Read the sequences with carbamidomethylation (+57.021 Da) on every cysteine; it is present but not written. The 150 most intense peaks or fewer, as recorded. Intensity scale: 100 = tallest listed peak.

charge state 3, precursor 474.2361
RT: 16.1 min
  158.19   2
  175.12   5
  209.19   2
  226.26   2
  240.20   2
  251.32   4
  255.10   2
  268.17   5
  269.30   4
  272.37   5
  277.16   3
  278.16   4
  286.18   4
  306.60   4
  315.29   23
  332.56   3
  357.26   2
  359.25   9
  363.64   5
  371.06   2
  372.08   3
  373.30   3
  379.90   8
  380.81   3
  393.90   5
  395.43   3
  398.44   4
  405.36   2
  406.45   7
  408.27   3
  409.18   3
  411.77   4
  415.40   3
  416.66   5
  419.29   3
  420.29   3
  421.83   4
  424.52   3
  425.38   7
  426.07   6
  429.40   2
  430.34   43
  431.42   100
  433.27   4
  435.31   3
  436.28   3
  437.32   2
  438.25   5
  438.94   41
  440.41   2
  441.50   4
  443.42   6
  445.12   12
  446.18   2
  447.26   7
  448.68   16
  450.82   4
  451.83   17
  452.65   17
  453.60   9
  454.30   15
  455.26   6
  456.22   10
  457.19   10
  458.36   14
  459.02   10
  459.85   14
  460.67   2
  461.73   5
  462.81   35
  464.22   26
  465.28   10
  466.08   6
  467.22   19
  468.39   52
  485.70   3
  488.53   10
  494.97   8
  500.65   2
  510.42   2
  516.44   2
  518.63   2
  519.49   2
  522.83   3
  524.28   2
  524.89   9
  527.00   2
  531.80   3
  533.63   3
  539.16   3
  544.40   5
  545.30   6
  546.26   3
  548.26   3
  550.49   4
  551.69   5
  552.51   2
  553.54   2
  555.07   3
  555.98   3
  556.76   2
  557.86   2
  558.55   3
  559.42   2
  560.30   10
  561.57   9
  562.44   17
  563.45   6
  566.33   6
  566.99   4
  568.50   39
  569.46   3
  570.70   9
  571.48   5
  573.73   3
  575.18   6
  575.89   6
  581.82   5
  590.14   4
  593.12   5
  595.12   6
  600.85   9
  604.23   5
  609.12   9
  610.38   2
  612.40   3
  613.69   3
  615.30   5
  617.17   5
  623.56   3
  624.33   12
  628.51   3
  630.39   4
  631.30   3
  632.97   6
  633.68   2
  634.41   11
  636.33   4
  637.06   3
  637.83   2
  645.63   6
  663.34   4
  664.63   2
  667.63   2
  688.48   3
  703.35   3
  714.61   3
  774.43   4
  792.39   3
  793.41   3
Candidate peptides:
* [+43.0058]-LGTHGDAPGASPAAR (about even)
Neutral mass: 1419.686 Da
Fragment assignments: [(457.19, "y(10)++"), (792.39, "b(8)+"), (451.83, "b(10)-H2O++"), (315.29, "b(3)+ or y(7)++"), (468.39, "precursor-H2O+++")]

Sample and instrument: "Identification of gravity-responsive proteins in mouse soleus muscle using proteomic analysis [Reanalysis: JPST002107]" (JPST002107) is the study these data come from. Organism: Mus musculus. Sample details: strain: C57BL/6J; material: soleus muscle; treatment: hindlimb unloading. The proteins were cleaved with trypsin. Tandem mass spectra were obtained on LTQ Orbitrap Elite. MS2 resolution: low (0.5 m/z tolerance).